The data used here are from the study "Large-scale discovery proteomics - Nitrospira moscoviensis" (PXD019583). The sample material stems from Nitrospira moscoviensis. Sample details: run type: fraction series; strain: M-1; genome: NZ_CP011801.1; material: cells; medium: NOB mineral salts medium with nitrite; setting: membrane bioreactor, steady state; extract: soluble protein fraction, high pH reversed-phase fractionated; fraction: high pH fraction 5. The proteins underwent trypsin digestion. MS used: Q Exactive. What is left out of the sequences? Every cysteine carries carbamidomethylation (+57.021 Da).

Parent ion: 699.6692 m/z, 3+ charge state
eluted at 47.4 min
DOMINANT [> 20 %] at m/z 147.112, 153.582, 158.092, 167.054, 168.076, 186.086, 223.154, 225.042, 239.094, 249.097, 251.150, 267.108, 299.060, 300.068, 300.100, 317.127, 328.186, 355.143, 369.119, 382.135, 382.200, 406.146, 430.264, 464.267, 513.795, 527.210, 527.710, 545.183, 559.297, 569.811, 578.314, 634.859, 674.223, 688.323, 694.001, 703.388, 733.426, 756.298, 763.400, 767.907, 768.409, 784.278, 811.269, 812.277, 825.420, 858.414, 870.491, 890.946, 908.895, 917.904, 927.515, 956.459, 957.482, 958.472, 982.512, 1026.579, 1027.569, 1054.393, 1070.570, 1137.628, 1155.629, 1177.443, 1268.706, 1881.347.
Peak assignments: 147.112 (y1+), 430.264 (y4+), 733.426 (y6+), 870.491 (y7+), 927.515 (y8+), 1026.579 (y9+), 513.795 (y9++), 1155.629 (y10+), 578.314 (y10++), 1268.706 (y11+), 634.859 (y11++), 703.388 (y12++), 767.907 (y13++), 825.420 (y14++), 890.946 (y15++), 956.459 (y16++), 186.086 (b2+), 317.127 (b3+), 168.076 (b2-H2O+), 300.100 (b3-NH3+), 545.183 (b5-H2O+), 674.223 (b6-H2O+), 406.146 (b7-H2O++), 1054.393 (b9-NH3+), 527.210 (b9-H2O++), 917.904 (b16-NH3++), 158.092 (a2+), 223.154 (internal-HI-CO), 249.097 (internal-EH-H2O), 251.150 (internal-HI), 267.108 (internal-EH), 382.135 (internal-DEH), 527.710 (b9-H2O++ isotope), 768.409 (y13++ isotope)
Best candidate: QGMMDEHIEVGHRFPSVK
Probability: 99%
Modifications: none | Chemical formula: C90H141N27O27S2 | Precursor mass error: -3.5 ppm | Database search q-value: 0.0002 | Protein: Chlorite dismutase (cld2, A0A0K2GDB5) | Location: 158-175 | Species: Nitrospira moscoviensis | Precursor neutral mass: 2095.986 Da | Order not fixed by the main ion series: Q1-G2, R13-F14, P15-V17